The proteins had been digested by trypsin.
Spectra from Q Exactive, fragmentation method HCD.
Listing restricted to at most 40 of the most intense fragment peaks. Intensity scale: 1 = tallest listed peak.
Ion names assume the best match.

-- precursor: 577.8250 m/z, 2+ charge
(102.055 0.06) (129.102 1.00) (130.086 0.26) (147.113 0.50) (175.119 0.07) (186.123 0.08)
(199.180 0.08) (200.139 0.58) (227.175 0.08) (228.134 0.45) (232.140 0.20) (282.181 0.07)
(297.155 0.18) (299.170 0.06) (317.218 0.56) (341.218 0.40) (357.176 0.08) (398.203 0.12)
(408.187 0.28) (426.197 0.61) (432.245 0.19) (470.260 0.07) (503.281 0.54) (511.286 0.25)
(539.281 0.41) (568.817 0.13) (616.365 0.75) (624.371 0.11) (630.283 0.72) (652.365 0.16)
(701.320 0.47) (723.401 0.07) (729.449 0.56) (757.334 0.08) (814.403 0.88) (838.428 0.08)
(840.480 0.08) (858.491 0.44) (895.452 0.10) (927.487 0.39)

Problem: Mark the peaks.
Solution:
ion	m/z
y1	147.11
y3	317.22
y4	432.25
y5	503.28
y6	616.37
y7	729.45
y8	858.49
b3	297.16
b4	426.20
b5	539.28
b6	652.37
b7	723.40
b8	838.43
b9	895.45
y1-H2O	129.10
y1-NH3	130.09
y8-H2O	840.48
b4-H2O	408.19
a4	398.20
a5	511.29
a6	624.37
parent-H2O 2+	568.82
int GK	186.12
int II-CO	199.18
int II	227.18
int IADG	357.18
imm E	102.06

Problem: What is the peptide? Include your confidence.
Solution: (-17.03)-QGKEIIADGLK
Match probability: 99%
Likely interfering peptide: NLILAPGEDGR, charge 2, m/z 577.81; its peaks: y1 175.12, b2 228.13, y2 232.14, b3 341.22, y6 630.28, y7 701.32, y8 814.40, y9 927.49